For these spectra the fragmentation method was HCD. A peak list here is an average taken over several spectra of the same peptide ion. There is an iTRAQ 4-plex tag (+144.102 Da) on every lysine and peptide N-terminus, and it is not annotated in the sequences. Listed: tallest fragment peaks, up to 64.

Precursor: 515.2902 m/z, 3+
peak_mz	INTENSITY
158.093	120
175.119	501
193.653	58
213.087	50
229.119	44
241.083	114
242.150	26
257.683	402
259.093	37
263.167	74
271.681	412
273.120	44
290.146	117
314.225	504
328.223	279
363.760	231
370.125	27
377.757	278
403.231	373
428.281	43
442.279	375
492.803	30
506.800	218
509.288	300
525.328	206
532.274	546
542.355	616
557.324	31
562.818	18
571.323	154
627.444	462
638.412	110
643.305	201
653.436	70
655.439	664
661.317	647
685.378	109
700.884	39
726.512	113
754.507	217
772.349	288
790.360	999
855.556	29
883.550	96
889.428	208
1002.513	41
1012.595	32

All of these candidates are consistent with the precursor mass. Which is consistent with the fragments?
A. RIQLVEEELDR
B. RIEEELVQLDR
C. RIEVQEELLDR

Answer: A, RIQLVEEELDR. Matched b and y ions stand at 20 for A, 5 for B and 5 for C.

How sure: very high, 99%
Peaks accounted for:
158.09 → y1-NH3
175.12 → y1
229.12 → VE internal
241.08 → EE-H2O internal
242.15 → IQ internal
259.09 → EE internal
263.17 → b3-NH3^2
271.68 → b3^2
273.12 → y2-NH3
290.15 → y2
328.22 → b4^2
377.76 → b5^2
403.23 → y3
442.28 → b6^2
506.80 → b7^2
509.29 → prec-H2O^3
525.33 → b3-NH3
532.27 → y4
542.36 → b3
571.32 → b8^2
627.44 → a4
638.41 → b4-NH3
643.31 → y5-H2O
655.44 → b4
661.32 → y5
685.38 → b10^2
726.51 → a5
754.51 → b5
772.35 → y6-H2O
790.36 → y6
855.56 → a6
883.55 → b6
889.43 → y7
1002.51 → y8
1012.60 → b7